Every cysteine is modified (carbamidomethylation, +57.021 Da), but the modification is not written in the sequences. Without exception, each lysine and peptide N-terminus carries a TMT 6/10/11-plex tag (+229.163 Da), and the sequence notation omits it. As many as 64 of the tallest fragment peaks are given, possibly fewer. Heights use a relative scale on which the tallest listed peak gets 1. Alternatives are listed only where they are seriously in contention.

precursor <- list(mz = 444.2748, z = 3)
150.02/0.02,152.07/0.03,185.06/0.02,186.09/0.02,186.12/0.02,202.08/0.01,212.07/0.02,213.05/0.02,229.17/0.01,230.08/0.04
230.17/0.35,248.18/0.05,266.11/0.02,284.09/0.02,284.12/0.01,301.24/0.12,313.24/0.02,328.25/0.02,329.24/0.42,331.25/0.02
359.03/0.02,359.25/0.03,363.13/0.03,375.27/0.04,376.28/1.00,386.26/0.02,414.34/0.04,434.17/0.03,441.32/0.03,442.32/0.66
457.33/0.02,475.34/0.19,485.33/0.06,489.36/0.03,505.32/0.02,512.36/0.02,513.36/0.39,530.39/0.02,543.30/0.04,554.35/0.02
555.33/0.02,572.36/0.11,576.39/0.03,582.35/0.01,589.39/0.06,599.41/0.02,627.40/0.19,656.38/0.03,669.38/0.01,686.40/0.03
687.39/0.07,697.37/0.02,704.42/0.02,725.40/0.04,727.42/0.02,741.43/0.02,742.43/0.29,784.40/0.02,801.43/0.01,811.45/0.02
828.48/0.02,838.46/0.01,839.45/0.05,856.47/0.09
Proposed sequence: VLANDNVK
Certainty: very strong, 99%
Mass error: +0.3 ppm; Intensity explained: 82%; Measured neutral mass: 1329.803 Da
Annotation: 186.09 [int(AN)]; 202.08 [int(ND-CO)]; 230.08 [int(ND)]; 230.17 [whole tag]; 301.24 [a1]; 329.24 [b1]; 359.25 [y1-NH3]; 376.28 [y1]; 442.32 [b2]; 457.33 [y2-H2O]; 475.34 [y2]; 513.36 [b3]; 572.36 [y3-NH3]; 589.39 [y3]; 627.40 [b4]; 686.40 [y4-H2O]; 687.39 [y4-NH3]; 704.42 [y4]; 725.40 [b5-NH3]; 742.43 [b5]; 801.43 [y5-NH3]; 828.48 [a6]; 838.46 [b6-H2O]; 839.45 [b6-NH3]; 856.47 [b6]

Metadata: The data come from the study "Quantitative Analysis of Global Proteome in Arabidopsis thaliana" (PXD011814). organism=Arabidopsis thaliana. Liquid nitrogen grinding, urea lysis, TCA precipitation, trypsin digestion, TMT 6-plex labelling, high pH RP-HPLC into 18 fractions, nanoLC-MS/MS on Q Exactive with EASY-nLC 1000. Experimental condition: material: seedling. The protease used was trypsin. Recorded with HCD fragmentation (instrument: Q Exactive).